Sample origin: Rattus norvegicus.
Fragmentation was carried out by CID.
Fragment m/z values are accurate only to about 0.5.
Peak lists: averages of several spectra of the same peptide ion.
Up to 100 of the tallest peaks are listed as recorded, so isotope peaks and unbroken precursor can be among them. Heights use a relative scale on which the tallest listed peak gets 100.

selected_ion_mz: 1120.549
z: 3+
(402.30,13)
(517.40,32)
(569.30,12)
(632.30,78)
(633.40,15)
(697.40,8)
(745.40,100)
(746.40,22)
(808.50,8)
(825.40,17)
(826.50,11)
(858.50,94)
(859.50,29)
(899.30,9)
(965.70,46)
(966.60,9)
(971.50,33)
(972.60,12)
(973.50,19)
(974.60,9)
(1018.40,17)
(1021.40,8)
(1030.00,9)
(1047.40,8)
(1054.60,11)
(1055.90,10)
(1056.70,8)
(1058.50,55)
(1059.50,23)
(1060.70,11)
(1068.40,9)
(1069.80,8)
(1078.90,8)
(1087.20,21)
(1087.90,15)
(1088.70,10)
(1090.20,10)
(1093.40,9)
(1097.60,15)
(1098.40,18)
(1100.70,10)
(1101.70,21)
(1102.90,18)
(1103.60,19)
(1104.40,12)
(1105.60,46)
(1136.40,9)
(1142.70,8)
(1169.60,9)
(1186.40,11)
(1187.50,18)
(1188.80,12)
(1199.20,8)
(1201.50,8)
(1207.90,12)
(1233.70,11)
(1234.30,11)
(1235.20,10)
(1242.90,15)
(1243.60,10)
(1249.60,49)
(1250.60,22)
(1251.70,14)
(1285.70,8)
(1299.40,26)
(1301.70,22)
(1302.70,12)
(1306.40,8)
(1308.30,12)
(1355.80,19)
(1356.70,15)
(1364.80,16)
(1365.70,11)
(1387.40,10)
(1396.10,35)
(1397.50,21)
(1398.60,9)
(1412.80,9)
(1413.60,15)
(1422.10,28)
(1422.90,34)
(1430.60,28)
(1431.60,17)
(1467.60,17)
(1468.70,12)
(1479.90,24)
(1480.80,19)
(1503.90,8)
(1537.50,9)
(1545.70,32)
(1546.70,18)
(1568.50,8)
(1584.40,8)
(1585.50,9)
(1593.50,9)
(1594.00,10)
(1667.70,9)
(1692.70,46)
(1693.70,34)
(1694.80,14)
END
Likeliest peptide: Q(pyro)KDVDKEFYLFATVFDENESLLLDDNIR - near certain
Chemical formula: C152H227N35O51 | Monoisotopic mass: 3358.6245 Da | Explained intensity: 59% | Cleavages seen: 17 of 27 | Source protein: Ceruloplasmin (Cp, P13635) | Order not fixed by the main ion series: Q1-D5, E7-F8, Y9-L10, F11-V14, N26-I27
Interpreted peaks: 402.30 is y3, 517.40 is y4, 632.30 is y5, 745.40 is y6, 858.50 is y7, 971.50 is y8, 1058.50 is y9, 1187.50 is y10, 1301.70 is y11, 1430.60 is y12, 1545.70 is y13, 1692.70 is y14, 1396.10 is y23^2+, 697.40 is b6, 973.50 is b8, 1249.60 is b10, 965.70 is b16^2+, 1030.00 is b17^2+, 1087.20 is b18^2+, 1308.30 is b22^2+, 1364.80 is b23^2+, 1422.10 is b24^2+, 1479.90 is b25^2+, 1593.50 is b27^2+, 1169.60 is y10-18, 825.40 is b14-18^2+, 1142.70 is b19-18^2+, 1355.80 is b23-18^2+, 1584.40 is b27-18^2+, 633.40 is y5 isotope, 746.40 is y6 isotope, 859.50 is y7 isotope, 972.60 is y8 isotope, 974.60 is b8 isotope, 1059.50 is y9 isotope, 1250.60 is b10 isotope, 1302.70 is y11 isotope, 1431.60 is y12 isotope, 1546.70 is y13 isotope, 1693.70 is y14 isotope